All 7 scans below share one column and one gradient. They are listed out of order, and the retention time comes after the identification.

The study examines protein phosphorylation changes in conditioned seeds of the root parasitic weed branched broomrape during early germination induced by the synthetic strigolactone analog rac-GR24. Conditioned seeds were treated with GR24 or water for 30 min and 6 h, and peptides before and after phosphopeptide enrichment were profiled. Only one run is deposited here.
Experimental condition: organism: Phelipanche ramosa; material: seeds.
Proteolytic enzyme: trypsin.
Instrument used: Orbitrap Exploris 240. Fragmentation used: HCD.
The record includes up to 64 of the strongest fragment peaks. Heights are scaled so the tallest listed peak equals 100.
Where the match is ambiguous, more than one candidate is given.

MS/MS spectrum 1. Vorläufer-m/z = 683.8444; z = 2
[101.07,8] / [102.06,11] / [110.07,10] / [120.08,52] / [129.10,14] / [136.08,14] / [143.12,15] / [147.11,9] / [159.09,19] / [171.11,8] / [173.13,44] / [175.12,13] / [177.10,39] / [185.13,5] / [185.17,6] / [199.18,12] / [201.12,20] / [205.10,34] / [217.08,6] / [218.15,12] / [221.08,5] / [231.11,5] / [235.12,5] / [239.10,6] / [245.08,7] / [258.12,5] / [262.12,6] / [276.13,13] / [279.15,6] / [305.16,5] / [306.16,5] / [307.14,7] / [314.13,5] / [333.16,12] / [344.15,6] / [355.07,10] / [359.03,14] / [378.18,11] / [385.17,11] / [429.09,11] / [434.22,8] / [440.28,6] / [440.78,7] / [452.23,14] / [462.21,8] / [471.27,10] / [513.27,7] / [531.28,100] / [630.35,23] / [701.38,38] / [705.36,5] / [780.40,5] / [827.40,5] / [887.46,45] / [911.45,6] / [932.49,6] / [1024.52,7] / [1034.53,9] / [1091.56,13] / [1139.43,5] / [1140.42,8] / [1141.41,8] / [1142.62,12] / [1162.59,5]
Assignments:
- 147.11: y1
- 218.15: y2
- 434.22: y4
- 531.28: y5
- 630.35: y6
- 701.38: y7
- 887.46: y8
- 1034.53: y9
- 1091.56: y10
- 1162.59: y11
- 205.10: b2
- 276.13: b3
- 333.16: b4
- 129.10: y1-H2O
- 201.12: y2-NH3
- 513.27: y5-H2O
- 258.12: b3-H2O
- 462.21: b5-H2O
- 177.10: a2
- 305.16: a4
- 143.12: int AV-CO
- 171.11: int AV
- 217.08: int SE
- 314.13: int PSE
- 385.17: int PSEA
- 102.06: E immonium
- 120.08: F immonium
- 159.09: W immonium
Likeliest peptide: GFAGFWAVPSEAK
Certainty: near certain
tR = 112.8 min

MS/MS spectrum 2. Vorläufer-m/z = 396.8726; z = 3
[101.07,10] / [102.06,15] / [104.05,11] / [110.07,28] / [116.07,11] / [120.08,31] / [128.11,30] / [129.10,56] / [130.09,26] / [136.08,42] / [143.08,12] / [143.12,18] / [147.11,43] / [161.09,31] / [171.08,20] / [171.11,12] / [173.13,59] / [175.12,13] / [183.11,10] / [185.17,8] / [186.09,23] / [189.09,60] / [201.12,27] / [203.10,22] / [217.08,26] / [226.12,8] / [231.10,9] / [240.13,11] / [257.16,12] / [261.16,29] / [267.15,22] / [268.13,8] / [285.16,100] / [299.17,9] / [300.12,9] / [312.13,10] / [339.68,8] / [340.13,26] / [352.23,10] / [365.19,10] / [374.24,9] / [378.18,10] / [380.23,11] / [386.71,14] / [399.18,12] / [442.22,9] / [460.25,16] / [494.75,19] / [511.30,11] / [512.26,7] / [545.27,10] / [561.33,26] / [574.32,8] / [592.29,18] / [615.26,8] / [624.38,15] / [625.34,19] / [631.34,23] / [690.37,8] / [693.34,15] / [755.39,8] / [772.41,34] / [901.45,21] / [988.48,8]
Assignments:
- 147.11: y1
- 261.16: y2
- 374.24: y3
- 511.30: y4
- 625.34: y5
- 772.41: y6
- 386.71: y6²⁺
- 901.45: y7
- 988.48: y8
- 494.75: y8²⁺
- 545.27: y9²⁺
- 201.12: b2
- 129.10: y1-H2O
- 130.09: y1-NH3
- 755.39: y6-NH3
- 442.22: y7-H2O²⁺
- 183.11: b2-H2O
- 173.13: a2
- 365.19: int NHI
- 399.18: int FNH
- 512.26: int FNHI
- 102.06: E immonium
- 110.07: H immonium
- 120.08: F immonium
Likeliest peptide: VTSEFNHINK
Certainty: near certain
tR = 37.8 min

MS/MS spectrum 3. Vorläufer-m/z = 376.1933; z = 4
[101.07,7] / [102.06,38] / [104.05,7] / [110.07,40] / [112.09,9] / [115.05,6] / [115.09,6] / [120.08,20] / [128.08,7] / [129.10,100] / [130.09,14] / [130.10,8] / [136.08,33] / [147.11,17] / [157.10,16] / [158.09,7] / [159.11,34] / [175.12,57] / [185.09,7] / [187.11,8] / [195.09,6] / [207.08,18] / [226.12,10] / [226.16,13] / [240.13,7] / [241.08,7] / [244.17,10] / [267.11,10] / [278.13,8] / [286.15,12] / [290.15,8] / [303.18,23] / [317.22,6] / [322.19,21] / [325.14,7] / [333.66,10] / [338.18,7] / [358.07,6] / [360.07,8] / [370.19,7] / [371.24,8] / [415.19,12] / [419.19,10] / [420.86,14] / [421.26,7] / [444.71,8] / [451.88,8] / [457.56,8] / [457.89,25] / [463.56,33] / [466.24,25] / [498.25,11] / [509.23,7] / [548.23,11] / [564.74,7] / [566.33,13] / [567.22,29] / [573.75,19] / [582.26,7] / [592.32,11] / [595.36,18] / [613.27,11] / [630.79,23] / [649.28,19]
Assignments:
- 175.12: y1
- 290.15: y2
- 419.19: y3
- 548.23: y4
- 649.28: y5
- 325.14: y5²⁺
- 582.26: y9²⁺
- 630.79: y10²⁺
- 420.86: y10³⁺
- 463.56: y11³⁺
- 158.09: y1-NH3
- 444.71: y7-H2O²⁺
- 509.23: y8-H2O²⁺
- 573.75: y9-NH3²⁺
- 101.07: Q immonium
- 102.06: E immonium
- 112.09: R-NH3 immonium
Likeliest peptide: LKPQEEKTEEDR
Certainty: near certain
tR = 19.9 min

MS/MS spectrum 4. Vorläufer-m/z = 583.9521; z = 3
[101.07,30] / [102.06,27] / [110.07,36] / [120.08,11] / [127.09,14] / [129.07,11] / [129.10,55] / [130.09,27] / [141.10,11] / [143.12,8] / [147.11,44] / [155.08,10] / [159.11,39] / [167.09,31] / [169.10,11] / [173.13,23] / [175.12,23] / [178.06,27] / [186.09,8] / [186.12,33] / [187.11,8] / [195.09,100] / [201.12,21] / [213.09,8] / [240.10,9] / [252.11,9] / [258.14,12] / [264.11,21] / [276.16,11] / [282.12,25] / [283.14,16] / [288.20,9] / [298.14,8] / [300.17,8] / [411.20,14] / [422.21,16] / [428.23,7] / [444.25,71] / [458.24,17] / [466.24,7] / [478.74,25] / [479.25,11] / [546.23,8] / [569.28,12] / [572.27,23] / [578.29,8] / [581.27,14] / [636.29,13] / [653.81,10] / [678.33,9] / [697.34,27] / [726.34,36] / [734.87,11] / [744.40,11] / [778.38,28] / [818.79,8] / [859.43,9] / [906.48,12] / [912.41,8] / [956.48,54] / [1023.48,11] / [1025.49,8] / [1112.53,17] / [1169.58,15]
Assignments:
- 147.11: y1
- 276.16: y2
- 444.25: y4
- 479.25: y8²⁺
- 1169.58: y10
- 734.87: y13²⁺
- 778.38: y14²⁺
- 195.09: b2
- 282.12: b3
- 466.24: b5
- 581.27: b6
- 678.33: b7
- 653.81: b12²⁺
- 129.10: y1-H2O
- 130.09: y1-NH3
- 258.14: y2-H2O
- 264.11: b3-H2O
- 167.09: a2
- 141.10: int PA-CO
- 169.10: int PA
- 173.13: int SL-CO
- 201.12: int SL
- 213.09: int DP
- 298.14: int PAE
- 726.34: int PDELRD
- 102.06: E immonium
- 110.07: H immonium
Likeliest peptide: GHSLADPDELRDPAEK
Certainty: near certain
tR = 55.5 min

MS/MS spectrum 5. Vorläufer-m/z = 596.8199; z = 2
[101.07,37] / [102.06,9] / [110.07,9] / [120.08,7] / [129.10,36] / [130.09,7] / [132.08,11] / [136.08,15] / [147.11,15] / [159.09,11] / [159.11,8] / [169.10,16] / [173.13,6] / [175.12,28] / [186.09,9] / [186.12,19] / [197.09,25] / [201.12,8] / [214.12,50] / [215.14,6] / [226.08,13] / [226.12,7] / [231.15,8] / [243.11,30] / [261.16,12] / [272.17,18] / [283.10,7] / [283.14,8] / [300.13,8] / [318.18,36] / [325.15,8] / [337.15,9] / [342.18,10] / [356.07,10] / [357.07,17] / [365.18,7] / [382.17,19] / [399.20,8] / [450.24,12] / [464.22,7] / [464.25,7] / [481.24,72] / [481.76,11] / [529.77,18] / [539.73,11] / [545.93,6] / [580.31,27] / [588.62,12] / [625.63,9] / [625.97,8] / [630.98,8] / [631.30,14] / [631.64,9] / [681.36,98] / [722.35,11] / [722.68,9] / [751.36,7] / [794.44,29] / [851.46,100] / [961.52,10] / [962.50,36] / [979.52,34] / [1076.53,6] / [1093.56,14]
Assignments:
- 147.11: y1
- 261.16: y2
- 318.18: y3
- 481.24: y4
- 580.31: y5
- 681.36: y6
- 794.44: y7
- 851.46: y8
- 979.52: y9
- 1093.56: y10
- 214.12: b2
- 342.18: b3
- 399.20: b4
- 129.10: y1-H2O
- 130.09: y1-NH3
- 464.22: y4-NH3
- 961.52: y9-H2O
- 962.50: y9-NH3
- 1076.53: y10-NH3
- 197.09: b2-NH3
- 325.15: b3-NH3
- 382.17: b4-NH3
- 186.12: a2
- 173.13: int TV-CO
- 186.09: int QG
- 201.12: int TV
- 215.14: int LT
- 243.11: int NQ
- 300.13: int NQG
- 101.07: Q immonium
- 136.08: Y immonium
Likeliest peptide: VNQGLTVYGNK
Certainty: near certain
tR = 53.0 min

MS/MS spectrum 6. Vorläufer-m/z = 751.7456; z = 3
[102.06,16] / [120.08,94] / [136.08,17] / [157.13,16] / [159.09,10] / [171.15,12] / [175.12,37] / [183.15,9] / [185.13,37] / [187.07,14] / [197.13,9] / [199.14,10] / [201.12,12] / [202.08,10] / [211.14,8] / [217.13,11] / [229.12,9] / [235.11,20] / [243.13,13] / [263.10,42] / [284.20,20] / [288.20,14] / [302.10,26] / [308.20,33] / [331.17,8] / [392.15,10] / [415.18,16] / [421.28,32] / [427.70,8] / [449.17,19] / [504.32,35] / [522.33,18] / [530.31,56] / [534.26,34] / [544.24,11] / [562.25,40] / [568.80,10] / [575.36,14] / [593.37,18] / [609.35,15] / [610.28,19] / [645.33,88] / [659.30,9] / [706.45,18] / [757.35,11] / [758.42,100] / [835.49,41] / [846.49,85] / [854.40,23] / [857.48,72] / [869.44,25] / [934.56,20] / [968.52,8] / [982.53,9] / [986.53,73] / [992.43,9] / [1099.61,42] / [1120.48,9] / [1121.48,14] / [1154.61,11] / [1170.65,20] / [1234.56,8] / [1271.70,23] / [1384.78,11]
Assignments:
- 175.12: y1
- 288.20: y2
- 530.31: y4
- 645.33: y5
- 758.42: y6
- 857.48: y7
- 986.53: y8
- 1099.61: y9
- 1170.65: y10
- 1271.70: y11
- 1384.78: y12
- 846.49: y15²⁺
- 263.10: b2
- 392.15: b3
- 449.17: b4
- 562.25: b5
- 659.30: b6
- 869.44: b8
- 982.53: b9
- 1154.61: b11
- 968.52: y8-H2O
- 544.24: b5-H2O
- 235.11: a2
- 534.26: a5
- 157.13: int AL-CO
- 183.15: int LP-CO
- 185.13: int AL
- 187.07: int EG
- 201.12: int EV-CO
- 211.14: int LP
- 229.12: int EV
- 243.13: int LE
- 302.10: int DEG
- 308.20: int LPP
- 415.18: int DEGL
- 421.28: int LPPI
- 522.33: int PPILT
- 593.37: int PPILTA
- 102.06: E immonium
- 120.08: F immonium
Likeliest peptide: FDEGLPPILTALEVLDNQIR
Certainty: near certain
tR = 131.1 min

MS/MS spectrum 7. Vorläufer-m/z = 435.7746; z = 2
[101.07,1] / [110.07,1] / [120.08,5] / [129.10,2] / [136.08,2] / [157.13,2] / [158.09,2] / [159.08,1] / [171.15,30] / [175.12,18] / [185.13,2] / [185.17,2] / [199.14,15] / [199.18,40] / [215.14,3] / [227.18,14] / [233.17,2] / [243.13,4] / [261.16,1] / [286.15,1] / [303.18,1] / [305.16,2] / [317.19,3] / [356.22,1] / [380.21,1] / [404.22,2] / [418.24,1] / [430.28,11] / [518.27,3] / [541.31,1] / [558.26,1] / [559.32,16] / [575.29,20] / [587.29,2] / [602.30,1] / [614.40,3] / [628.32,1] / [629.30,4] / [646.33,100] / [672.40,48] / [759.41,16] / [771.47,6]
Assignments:
- 175.12: y1
- 317.19: y3
- 430.28: y4
- 559.32: y5
- 672.40: y6
- 771.47: y7
- 199.14: b2
- 158.09: y1-NH3
- 541.31: y5-H2O
- 171.15: a2
- 356.22: int LEL
Likeliest peptide: VVLELAAR
Certainty: near certain
tR = 71.9 min